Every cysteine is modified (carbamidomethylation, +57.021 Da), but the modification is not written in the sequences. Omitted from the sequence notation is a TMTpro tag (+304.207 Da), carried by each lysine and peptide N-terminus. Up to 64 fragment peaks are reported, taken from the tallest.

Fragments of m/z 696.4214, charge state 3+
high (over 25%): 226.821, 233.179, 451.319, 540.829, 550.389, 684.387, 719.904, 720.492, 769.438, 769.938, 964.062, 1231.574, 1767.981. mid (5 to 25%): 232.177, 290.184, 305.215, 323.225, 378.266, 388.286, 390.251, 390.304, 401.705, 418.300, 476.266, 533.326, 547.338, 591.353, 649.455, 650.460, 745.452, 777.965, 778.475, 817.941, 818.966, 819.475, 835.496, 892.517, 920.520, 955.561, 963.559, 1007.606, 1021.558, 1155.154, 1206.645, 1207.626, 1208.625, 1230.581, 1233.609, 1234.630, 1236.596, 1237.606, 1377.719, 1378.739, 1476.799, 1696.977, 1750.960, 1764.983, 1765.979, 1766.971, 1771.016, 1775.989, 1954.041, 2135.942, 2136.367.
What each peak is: y1 +K at 451.319; y2 +V at 550.389; y3 +V at 649.455; y4 +A at 720.492; y7 +TAD at 1007.606; y9++ +KD at 777.965; b1 +L at 418.300; b2 +D at 533.326; b4++ +KD at 540.829; b5++ +T at 591.353; b7++ +AD at 684.387; b8++ +A at 719.904; b9++ +V at 769.438; b10++ +V at 818.966; a1 at 390.304; intact tag at 305.215; b9++ 13C at 769.938; b10++ 13C at 819.475
Possible peptides: {"LDKDTADAVVK": "80%", "IDKDTADAVVK": "15%"}

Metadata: Proteolysis: trypsin. Instrument for these spectra: Orbitrap Fusion Lumos.